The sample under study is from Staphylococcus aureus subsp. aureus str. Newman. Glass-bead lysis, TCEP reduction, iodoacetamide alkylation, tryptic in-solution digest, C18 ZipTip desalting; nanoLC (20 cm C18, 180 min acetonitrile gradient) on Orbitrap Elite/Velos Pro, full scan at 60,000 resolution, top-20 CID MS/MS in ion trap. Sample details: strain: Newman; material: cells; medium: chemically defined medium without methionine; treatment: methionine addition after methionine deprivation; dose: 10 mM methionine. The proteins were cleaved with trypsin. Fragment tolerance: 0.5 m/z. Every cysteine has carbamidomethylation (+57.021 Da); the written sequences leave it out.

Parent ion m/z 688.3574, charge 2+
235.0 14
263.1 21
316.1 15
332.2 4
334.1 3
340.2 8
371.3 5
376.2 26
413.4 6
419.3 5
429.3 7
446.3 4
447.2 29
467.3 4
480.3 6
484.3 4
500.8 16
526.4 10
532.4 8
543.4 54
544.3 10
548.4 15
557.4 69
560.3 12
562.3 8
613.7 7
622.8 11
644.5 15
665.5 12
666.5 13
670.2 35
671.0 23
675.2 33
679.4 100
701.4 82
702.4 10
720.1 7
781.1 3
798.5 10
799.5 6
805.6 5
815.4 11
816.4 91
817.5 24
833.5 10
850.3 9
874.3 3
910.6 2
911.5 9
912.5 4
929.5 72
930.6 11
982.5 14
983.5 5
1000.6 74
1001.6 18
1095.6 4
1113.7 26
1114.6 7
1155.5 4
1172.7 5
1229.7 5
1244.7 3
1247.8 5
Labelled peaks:
prec-H2O^2: 679.4
y8: 816.4
y7: 701.4
y10: 1000.6
y9: 929.5
y11^2: 557.4
y5: 543.4
b6: 675.2
b4: 447.2
y11: 1113.7
b3: 376.2
y8 13C: 817.5
b2: 263.1
y10 13C: 1001.6
y10^2: 500.8
y6: 644.5
y11-H2O^2: 548.4
a2: 235.0
y10-H2O: 982.5
b5: 560.3
y9 13C: 930.6
y12^2: 622.8
b8-H2O: 815.4
y7 13C: 702.4
y8-H2O: 798.5
y5 13C: 544.3
y5-NH3: 526.4
b8: 833.5
y9-H2O: 911.5
a5: 532.4
y11 13C: 1114.6
b11: 1172.7
b12: 1229.7
a4: 419.3
y4: 446.3
b11-NH3: 1155.5
y3: 332.2
y11-H2O: 1095.6
y12: 1244.7
Sequence: MMIALDGTPNKGK (almost certain)
Modifications: none
Calculated mass: 1374.6999 Da
Precursor error: +0.2 ppm
Explained intensity: 82%
Cleavages seen: 12 of 12
Species: Staphylococcus aureus